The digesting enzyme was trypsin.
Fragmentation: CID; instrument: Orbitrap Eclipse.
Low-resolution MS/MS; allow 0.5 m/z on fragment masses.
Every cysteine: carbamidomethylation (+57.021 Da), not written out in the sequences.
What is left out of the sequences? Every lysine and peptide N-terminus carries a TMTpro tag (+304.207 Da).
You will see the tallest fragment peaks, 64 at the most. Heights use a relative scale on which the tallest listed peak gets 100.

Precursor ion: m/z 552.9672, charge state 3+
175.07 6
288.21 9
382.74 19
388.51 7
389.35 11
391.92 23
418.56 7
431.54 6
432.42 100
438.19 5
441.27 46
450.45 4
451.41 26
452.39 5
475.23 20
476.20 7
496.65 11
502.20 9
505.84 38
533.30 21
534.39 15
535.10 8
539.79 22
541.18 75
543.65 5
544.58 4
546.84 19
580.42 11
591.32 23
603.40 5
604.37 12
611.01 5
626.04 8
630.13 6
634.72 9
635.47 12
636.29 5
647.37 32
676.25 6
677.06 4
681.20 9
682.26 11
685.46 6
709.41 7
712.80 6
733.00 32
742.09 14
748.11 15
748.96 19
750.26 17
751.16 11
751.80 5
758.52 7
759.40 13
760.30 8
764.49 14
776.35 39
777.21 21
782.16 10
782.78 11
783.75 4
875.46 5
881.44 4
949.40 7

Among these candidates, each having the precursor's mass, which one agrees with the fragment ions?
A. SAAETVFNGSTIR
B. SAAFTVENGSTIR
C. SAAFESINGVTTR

Choice B, SAAFTVENGSTIR. Counting the matched b and y ions gives 9 for A, 15 for B and 8 for C.

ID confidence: near certain, 99%
Explained peaks:
* 175.07 = y1
* 288.21 = y2
* 533.30 = y5
* 647.37 = y6
* 776.35 = y7
* 875.46 = y8
* 438.19 = y8^2
* 881.44 = b6
* 441.27 = b6^2
* 505.84 = b7^2
* 591.32 = b9^2
* 634.72 = b10^2
* 685.46 = b11^2
* 742.09 = b12^2
* 759.40 = y7-17
* 764.49 = b5-18
* 432.42 = b6-18^2
* 733.00 = b12-18^2
* 760.30 = y7-17 M+1
* 777.21 = y7 M+1